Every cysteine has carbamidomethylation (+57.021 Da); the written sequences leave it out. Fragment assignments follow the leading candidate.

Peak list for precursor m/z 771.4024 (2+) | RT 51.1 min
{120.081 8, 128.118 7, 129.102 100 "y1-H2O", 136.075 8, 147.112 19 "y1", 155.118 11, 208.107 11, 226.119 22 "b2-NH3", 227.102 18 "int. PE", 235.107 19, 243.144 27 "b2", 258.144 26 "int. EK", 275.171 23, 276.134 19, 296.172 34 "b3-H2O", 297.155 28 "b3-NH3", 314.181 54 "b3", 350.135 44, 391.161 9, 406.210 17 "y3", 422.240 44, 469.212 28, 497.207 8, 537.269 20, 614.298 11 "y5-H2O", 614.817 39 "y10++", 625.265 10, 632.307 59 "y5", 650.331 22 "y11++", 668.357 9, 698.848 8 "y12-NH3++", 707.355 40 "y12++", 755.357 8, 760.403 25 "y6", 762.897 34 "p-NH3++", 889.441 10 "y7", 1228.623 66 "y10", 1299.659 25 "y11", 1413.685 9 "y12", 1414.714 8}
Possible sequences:
1) KNAPELEKPECVK (99%)
Calculated mass: 1540.7919 Da | Error: -1.1 ppm | Bond coverage: 8 of 12 | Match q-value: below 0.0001 | Precursor neutral mass: 1540.790 Da | Residues whose order the peaks leave open: P4-L6, P9-E10, C11-V12

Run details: Sample species: Trichoplax sp. H2. Recorded for this sample: material: whole animals. enzyme=trypsin. Recorded with HCD fragmentation (instrument: Q Exactive).